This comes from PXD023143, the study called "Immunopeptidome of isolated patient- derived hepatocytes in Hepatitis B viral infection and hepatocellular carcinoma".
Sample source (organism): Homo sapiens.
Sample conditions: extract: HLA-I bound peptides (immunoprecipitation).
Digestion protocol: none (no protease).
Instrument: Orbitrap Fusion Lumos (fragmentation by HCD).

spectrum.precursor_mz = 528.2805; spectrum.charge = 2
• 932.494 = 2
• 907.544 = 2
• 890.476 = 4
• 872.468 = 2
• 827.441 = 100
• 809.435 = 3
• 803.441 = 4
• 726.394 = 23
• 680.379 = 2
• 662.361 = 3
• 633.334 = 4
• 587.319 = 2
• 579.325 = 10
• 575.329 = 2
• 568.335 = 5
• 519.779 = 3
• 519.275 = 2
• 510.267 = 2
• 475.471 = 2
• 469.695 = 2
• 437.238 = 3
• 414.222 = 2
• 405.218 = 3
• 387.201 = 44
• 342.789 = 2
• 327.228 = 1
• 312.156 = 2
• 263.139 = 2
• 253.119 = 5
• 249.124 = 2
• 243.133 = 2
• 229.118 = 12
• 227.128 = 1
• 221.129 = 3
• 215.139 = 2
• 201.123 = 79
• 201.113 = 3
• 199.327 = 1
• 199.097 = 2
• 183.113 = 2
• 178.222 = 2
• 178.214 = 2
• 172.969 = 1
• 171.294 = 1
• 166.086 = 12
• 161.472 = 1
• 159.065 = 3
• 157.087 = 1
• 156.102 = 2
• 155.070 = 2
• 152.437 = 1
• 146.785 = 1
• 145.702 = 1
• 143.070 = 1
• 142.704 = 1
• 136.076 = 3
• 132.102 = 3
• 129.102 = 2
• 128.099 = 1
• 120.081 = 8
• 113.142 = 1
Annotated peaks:
- immonium F, 120.081
- y1+, 166.086
- a2+, 201.123
- internal-IT, 215.139
- internal-TF-CO, 221.129
- b2+, 229.118
- internal-TF, 249.124
- y2+, 253.119
- b3-H2O+, 312.156
- y7++, 414.222
- prec-H2O++, 519.275
- prec-H2O++ iso1, 519.779
- y5+, 579.325
- b5+, 633.334
- y6+, 726.394
- b7+, 803.441
- y7-H2O+, 809.435
- y7+, 827.441
- b8-H2O+, 872.468
- b8+, 890.476
Likeliest peptide: DITFRIGSF (very strong, 99%)
PTMs: none; Elemental formula: C49H74N12O14; Intensity explained: 70%; Backbone bonds with an ion: 6 of 8; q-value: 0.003; Organism: Homo sapiens; Precursor neutral mass: 1054.546 Da